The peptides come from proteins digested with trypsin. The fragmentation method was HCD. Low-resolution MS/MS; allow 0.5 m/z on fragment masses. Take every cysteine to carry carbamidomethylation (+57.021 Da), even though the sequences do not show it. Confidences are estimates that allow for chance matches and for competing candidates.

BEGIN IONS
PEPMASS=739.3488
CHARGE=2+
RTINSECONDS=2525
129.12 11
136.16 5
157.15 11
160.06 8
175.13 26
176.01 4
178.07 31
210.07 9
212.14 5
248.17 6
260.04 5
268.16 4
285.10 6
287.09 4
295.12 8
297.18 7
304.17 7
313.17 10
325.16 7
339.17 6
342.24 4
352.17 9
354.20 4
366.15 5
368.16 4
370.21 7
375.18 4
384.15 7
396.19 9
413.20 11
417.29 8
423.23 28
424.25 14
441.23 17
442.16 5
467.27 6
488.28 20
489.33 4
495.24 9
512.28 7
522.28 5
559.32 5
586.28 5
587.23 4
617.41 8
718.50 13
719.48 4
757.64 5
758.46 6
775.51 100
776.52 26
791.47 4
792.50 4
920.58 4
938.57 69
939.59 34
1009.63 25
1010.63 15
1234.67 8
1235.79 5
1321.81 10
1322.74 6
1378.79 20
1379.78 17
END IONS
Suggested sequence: VGSN(-17.03)AGAYGTEALER (prob. 70%); else anything else (prob. 30%)
Neutral mass: 1476.683 Da
Marked peaks:
y7	775.51
y8	938.57
y8 M+1	939.59
y7 M+1	776.52
y1	175.13
y9	1009.63
y4	488.28
y14	1378.79
y14 M+1	1379.78
a6	441.23
y9 M+1	1010.63
y6	718.50
a2	129.12
b2	157.15
a4	313.17
y13	1321.81
y3	417.29
y12	1234.67
y5	617.41
y2	304.17
a5	384.15
a7	512.28
y13 M+1	1322.74
y7-NH3	758.46
y12 M+1	1235.79
imm. Y	136.16
b7-H2O	522.28
y4 M+1	489.33
y8-H2O	920.58
y6 M+1	719.48
y2-NH3	287.09